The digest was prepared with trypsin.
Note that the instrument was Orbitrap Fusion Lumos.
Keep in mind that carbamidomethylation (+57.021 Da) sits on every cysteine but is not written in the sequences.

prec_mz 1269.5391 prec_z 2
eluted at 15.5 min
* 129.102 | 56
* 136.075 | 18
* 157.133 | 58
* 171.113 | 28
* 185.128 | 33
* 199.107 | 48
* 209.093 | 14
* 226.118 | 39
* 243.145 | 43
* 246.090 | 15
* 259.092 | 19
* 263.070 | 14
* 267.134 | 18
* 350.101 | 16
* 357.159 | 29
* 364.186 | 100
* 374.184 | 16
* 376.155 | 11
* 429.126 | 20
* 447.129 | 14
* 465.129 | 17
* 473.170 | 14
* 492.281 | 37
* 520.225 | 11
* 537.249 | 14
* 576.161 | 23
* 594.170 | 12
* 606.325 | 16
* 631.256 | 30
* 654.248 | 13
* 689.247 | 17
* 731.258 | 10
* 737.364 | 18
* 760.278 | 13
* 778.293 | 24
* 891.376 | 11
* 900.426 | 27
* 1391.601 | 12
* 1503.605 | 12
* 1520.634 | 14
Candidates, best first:
#1 AIEDSDM[Oxidation]LQETMEEYMNKPTF (99%)
Modifications: oxidation on M7 | Calculated mass: 2537.0648 Da | Error: -0.5 ppm | Matched intensity: 67% | Bond coverage: 10 of 20 | Residues the ladder does not order: A1-I2, E3-D6, Q9-E14, T20-F21
Fragment matches:
| m/z | ion |
|---|---|
| 136.075 | imm. Y |
| 157.133 | a2 |
| 171.113 | internal PT-CO |
| 185.128 | b2 |
| 199.107 | internal PT |
| 243.145 | internal NK |
| 246.090 | internal MN |
| 259.092 | internal EE |
| 263.070 | internal DM[Oxidation] |
| 267.134 | y2 |
| 350.101 | internal SDM[Oxidation] |
| 364.186 | y3 |
| 374.184 | internal MNK |
| 376.155 | internal DM[Oxidation]L |
| 465.129 | internal DSDM[Oxidation] |
| 492.281 | y4 |
| 537.249 | internal YMNK |
| 606.325 | y5 |
| 631.256 | b6 |
| 737.364 | y6 |
| 760.278 | b7-H2O |
| 778.293 | b7 |
| 891.376 | b8 |
| 900.426 | y7 |